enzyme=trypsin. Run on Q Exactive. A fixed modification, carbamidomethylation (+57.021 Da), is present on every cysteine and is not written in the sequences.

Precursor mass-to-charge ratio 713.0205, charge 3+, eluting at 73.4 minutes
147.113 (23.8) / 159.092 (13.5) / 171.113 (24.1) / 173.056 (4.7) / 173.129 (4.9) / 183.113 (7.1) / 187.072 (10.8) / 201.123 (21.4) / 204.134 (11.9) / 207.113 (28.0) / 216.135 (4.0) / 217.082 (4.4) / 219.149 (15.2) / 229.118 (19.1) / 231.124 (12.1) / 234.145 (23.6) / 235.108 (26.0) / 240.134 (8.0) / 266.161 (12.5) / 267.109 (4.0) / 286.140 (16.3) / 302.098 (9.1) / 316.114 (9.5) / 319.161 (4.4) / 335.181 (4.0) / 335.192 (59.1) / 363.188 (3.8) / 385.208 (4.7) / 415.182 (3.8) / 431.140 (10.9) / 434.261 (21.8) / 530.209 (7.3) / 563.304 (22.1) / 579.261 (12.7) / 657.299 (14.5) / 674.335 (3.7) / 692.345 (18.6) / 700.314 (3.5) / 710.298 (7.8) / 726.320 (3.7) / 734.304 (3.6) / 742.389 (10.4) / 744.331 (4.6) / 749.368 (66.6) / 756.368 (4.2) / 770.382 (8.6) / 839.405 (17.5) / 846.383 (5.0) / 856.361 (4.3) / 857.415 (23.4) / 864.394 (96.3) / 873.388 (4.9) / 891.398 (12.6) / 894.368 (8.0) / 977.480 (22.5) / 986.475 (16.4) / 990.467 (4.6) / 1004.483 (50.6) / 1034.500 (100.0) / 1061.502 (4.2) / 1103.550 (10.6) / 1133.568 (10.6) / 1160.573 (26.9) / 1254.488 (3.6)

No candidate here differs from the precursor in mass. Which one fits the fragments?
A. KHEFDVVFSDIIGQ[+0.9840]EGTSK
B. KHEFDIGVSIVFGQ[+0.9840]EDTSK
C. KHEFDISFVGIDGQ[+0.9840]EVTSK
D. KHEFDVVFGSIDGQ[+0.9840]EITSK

Choice C, KHEFDISFVGIDGQ[+0.9840]EVTSK. Count of matched b and y ions: 6 for A, 7 for B, 18 for C and 6 for D.

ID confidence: 98%
Matched peaks:
ion	m/z
y1	147.113
int GI	171.113
int DG	173.056
int IS-CO	173.129
int IS-H2O	183.113
int GQ[+0.9840]	187.072
int IS	201.123
int SF-CO	207.113
y2-H2O	216.135
int DI	229.118
y2	234.145
int SF	235.108
b2	266.161
int HE	267.109
int GID	286.140
int DGQ[+0.9840]	302.098
int GQ[+0.9840]E	316.114
y3	335.192
int VGID	385.208
int IDGQ[+0.9840]	415.182
int DGQ[+0.9840]E	431.140
y4	434.261
y5	563.304
b5	657.299
y6-H2O	674.335
y6	692.345
a6	742.389
y7	749.368
b6	770.382
b7-H2O	839.405
y8-H2O	846.383
b7	857.415
y8	864.394
y9	977.480
b8-H2O	986.475
b8	1004.483
y10	1034.500
b9	1103.550
y11	1133.568
b10	1160.573